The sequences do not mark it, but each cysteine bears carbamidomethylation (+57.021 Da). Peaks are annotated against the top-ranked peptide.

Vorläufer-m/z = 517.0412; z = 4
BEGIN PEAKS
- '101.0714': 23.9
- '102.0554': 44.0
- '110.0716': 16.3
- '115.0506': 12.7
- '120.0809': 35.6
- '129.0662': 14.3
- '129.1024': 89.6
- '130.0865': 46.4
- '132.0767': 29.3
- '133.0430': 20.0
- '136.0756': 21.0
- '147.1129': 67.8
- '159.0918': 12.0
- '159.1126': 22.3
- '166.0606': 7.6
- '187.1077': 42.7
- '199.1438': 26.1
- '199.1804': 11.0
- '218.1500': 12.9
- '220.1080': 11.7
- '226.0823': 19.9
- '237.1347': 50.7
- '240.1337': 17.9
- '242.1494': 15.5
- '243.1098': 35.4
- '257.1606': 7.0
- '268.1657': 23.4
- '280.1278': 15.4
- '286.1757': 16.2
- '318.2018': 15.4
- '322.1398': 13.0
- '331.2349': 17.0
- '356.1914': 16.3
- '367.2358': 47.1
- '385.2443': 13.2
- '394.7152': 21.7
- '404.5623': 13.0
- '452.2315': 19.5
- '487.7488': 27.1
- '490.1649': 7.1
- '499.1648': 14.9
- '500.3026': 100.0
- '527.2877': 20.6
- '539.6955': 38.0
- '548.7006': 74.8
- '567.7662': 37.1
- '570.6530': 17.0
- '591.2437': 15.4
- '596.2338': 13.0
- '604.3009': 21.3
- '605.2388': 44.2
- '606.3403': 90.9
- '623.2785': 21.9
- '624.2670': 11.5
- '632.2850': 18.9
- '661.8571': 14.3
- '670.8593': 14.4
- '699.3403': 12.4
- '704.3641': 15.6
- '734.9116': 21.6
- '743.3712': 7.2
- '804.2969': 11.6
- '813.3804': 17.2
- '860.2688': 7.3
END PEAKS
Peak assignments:
101.0714	imm. Q
102.0554	imm. E
129.1024	y1-H2O
130.0865	y1-NH3
147.1129	y1
226.0823	b2-NH3
243.1098	b2
257.1606	y2-H2O
356.1914	b3
404.5623	y10(3+)
500.3026	y8(2+)
570.6530	y14(3+)
606.3403	y10(2+)
661.8571	y11-H2O(2+)
670.8593	y11(2+)
734.9116	y12(2+)
Top candidate: NQLLQKEPDLRLENVQK - 90%
Mods: none
Theoretical neutral mass: 2064.1328 Da
Error: +1.4 ppm
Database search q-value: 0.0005
Order taken from the database: N1-Q2, L4-Q5, P8-D9, L10-Q16

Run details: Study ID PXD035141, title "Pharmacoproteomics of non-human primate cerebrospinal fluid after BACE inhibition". Taxon: Macaca mulatta. Recorded for this sample: material: cerebrospinal fluid. Peptides were generated by digestion with trypsin. Mass spectrometer: Q Exactive. Fragmentation method: HCD.